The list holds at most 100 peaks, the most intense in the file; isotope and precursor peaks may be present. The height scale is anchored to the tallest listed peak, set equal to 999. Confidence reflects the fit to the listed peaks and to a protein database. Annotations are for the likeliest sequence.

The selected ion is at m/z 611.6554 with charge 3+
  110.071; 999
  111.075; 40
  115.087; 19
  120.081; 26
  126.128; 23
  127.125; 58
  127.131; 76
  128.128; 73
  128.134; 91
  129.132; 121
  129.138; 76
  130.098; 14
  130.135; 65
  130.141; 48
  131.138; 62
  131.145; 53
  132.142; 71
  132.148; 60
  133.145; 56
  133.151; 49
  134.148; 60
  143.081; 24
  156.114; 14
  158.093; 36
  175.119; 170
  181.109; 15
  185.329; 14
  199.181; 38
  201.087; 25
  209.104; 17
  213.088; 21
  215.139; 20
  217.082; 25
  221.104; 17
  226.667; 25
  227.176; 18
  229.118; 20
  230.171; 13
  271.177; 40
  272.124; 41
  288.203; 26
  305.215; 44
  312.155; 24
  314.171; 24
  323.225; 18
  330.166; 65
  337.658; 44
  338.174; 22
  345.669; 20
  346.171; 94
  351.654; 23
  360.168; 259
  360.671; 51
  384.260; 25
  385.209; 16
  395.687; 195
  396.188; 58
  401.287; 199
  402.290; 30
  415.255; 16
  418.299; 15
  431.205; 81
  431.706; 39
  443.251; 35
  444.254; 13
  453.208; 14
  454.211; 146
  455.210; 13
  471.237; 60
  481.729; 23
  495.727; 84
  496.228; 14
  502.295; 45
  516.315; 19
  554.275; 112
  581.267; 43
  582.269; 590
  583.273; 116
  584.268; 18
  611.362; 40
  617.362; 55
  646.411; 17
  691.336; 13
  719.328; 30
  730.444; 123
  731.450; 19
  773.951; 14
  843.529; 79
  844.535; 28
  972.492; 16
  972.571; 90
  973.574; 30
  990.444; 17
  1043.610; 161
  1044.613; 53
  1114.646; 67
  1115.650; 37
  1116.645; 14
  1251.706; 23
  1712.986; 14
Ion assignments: y1+ +R (175.12) | y2+ +L (288.20) | y3+ +L (401.29) | y4+ +D (516.32) | y5+ +T (617.36) | y6+ +I (730.44) | y7+ +I (843.53) | y8+ +E (972.57) | y9+ +A (1043.61) | y10+ +A (1114.65) | y11+ +H (1251.71) | b1+ +(tmtpro)-C(mmts) (454.21) | b2+ +Q (582.27) | b3+ +H (719.33) | b3++ (360.17) | b4++ +A (395.69) | b5++ +A (431.21) | b6+ +E (990.44) | b6++ (495.73) | y1-NH3+ (158.09) | y2-NH3+ (271.18) | y3-NH3+ (384.26) | b3-NH3++ (351.65) | a2+ (554.28) | a3+ (691.34) | int(AA-CO) (115.09) | int(AA) (143.08) | int(HA-CO) (181.11) | int(II-CO) (199.18) | int(AE) (201.09) | int(HA) (209.10) | int(IT) (215.14) | int(TD) (217.08) | int(II) (227.18) | int(DL) (229.12) | int(AAE) (272.12) | int(ITD-H2O) (312.16) | int(AEI) (314.17) | int(ITD) (330.17) | int(AAEI) (385.21) | int(IITD) (443.25) | immonium H (110.07) | intact tag (305.22) | tag reporter (126.13) | tag reporter (127.13) | tag reporter (127.13) | tag reporter (128.13) | tag reporter (128.13) | tag reporter (129.13) | tag reporter (129.14) | tag reporter (130.14) | tag reporter (130.14) | tag reporter (131.14) | tag reporter (131.15) | tag reporter (132.14) | tag reporter (132.15) | tag reporter (133.15) | tag reporter (133.15) | tag reporter (134.15) | immonium H isotope (111.08) | b3++ isotope (360.67) | b4++ isotope (396.19) | y3+ isotope (402.29) | b5++ isotope (431.71) | int(IITD) isotope (444.25) | b1+ isotope (455.21) | b6++ isotope (496.23) | b2+ isotope (583.27) | y6+ isotope (731.45) | y7+ isotope (844.54) | y8+ isotope (973.57) | y9+ isotope (1044.61) | y10+ isotope (1115.65) | y10+ 2nd isotope (1116.65)
Best candidate: (tmtpro)-C(mmts)QHAAEIITDLLR [very high, 99%]
Formula: C72[13C]7H134N20[15N]2O23S2
Monoisotopic mass: 1831.9609 Da
Precursor error: -9.0 ppm
Explained intensity: 89%
Bond coverage: 12 of 12
From protein: Far upstream element-binding protein 1 (FUBP1, Q96AE4)
Location: 332-344
Species: Homo sapiens
Residues the ladder does not order: none

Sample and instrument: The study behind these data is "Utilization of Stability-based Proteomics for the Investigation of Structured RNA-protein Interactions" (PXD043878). Sample from Homo sapiens. The sample: strain: LNCaP; material: nuclear lysate. Protease: trypsin. Instrument: Orbitrap Exploris 480 (fragmentation by HCD).